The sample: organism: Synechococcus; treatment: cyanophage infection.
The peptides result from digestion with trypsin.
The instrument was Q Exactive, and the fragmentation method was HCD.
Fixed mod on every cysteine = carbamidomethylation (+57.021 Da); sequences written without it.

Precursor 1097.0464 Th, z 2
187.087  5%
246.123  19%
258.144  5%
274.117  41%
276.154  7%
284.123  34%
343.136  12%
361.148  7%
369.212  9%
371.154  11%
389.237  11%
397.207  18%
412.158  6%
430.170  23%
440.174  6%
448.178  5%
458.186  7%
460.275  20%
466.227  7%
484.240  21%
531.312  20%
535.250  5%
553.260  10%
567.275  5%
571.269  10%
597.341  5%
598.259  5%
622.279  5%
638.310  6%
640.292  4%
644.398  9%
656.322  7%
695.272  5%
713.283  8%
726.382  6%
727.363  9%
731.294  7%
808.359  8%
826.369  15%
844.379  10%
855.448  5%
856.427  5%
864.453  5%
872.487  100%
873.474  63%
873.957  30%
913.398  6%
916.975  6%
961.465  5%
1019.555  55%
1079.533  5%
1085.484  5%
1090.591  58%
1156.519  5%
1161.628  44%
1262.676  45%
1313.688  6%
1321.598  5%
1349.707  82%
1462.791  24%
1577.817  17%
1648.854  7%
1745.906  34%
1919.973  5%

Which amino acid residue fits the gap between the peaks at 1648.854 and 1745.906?
Peak-to-peak difference 97.052; matches proline (P), residue mass 97.053.

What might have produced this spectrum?
* SWSSPADLSTAAFPMLAALEK | 99%

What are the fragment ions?
276.154 (y2+); 389.237 (y3+); 460.275 (y4+); 531.312 (y5+); 644.398 (y6+); 872.487 (y8+); 1019.555 (y9+); 1090.591 (y10+); 1161.628 (y11+); 1262.676 (y12+); 1349.707 (y13+); 1462.791 (y14+); 1577.817 (y15+); 1648.854 (y16+); 1745.906 (y17+); 916.975 (y18++); 1919.973 (y19+); 274.117 (b2+); 361.148 (b3+); 448.178 (b4+); 731.294 (b7+); 844.379 (b8+); 1321.598 (b13+); 258.144 (y2-H2O+); 864.453 (y17-H2O++); 343.136 (b3-H2O+); 430.170 (b4-H2O+); 598.259 (b6-H2O+); 713.283 (b7-H2O+); 826.369 (b8-H2O+); 913.398 (b9-H2O+); 1085.484 (b11-H2O+); 1156.519 (b12-H2O+); 246.123 (a2+); 284.123 (PAD internal); 371.154 (SPAD internal); 397.207 (PADL internal); 484.240 (PADLS internal); 597.341 (PMLAAL internal)

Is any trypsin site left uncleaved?
Missed cleavages: none.